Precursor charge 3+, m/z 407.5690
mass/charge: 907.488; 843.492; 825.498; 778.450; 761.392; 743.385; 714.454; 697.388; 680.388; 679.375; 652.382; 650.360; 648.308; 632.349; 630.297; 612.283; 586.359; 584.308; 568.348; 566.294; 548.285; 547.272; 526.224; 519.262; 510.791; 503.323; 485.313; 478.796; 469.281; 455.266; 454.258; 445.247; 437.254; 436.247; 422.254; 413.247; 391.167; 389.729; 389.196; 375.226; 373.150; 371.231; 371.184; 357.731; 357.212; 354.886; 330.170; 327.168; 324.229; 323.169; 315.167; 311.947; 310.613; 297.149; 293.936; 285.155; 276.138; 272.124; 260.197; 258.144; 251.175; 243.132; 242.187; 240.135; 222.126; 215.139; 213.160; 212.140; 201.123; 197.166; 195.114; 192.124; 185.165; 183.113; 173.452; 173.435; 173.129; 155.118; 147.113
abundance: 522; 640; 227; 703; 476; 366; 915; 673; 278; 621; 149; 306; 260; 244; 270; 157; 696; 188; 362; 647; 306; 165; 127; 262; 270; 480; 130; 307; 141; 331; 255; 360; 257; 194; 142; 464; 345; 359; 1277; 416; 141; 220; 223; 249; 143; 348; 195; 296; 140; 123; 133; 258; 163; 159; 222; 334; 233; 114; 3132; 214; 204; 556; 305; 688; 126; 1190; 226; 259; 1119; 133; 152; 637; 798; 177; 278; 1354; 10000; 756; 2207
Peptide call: TVIEKM[Oxidation]KDIK [0.99]
PTMs: oxidation on M6; Error: +0.5 ppm; Share of listed intensity explained: 66%; Backbone bonds with an ion: 8 of 9; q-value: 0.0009; Taxon: Clostridioides difficile; Residues the ladder does not order: T1-V2
Peak labels:
- 147.113: y1
- 173.129: a2
- 183.113: b2-18
- 185.165: int. VI-28
- 201.123: b2
- 213.160: int. VI
- 215.139: int. IE-28
- 240.135: int. EK-18
- 242.187: y2-18
- 243.132: int. IE
- 258.144: int. EK
- 260.197: y2
- 276.138: int. KM[Oxidation]
- 357.212: y3-18
- 357.731: y6-64^2
- 371.231: int. IEK
- 375.226: y3
- 389.729: y6^2
- 391.167: int. M[Oxidation]KD
- 422.254: y7-64^2
- 445.247: y7-18^2
- 454.258: y7^2
- 478.796: y8-64^2
- 485.313: y4-18
- 503.323: y4
- 510.791: y8^2
- 519.262: int. KM[Oxidation]KD
- 586.359: y5-64
- 632.349: y5-18
- 650.360: y5
- 714.454: y6-64
- 778.450: y6
- 843.492: y7-64
- 907.488: y7

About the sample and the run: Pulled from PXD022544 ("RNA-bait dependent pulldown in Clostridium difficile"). Species sampled: Clostridioides difficile 630. Experimental condition: strain: 630; material: cell lysate; extract: RNA-bait pull-down eluate (streptavidin beads). Proteins were subjected to digestion with trypsin. Acquisition: HCD on Orbitrap Fusion.